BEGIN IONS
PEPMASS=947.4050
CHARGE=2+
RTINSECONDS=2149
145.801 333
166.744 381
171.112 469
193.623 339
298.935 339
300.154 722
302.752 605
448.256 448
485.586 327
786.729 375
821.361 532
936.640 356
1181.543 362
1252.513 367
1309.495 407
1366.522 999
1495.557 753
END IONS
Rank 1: VAEVEGGSDGGDSGGGDSSVR, 0.90
Modified residues: none | Calculated mass: 1892.7984 Da | Mass error: -1.6 ppm | Intensity explained: 44% | Bonds covered: 6 of 20 | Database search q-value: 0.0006 | Species: Chlamydomonas reinhardtii | Precursor neutral mass: 1892.795 Da | Order not shown by the fragments: V1-A2, V4-E5, S8-D12, S13-D17, S18-R21
Peak labels: y16 1366.522; b3 300.154; y9 821.361; b2 171.112; y4 448.256; y14 1252.513

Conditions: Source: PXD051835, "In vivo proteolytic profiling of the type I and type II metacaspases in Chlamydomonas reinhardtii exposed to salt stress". The sample is from Chlamydomonas reinhardtii. The enzyme used for digestion was trypsin. For these measurements the instrument was Q Exactive HF and fragmentation was done by HCD.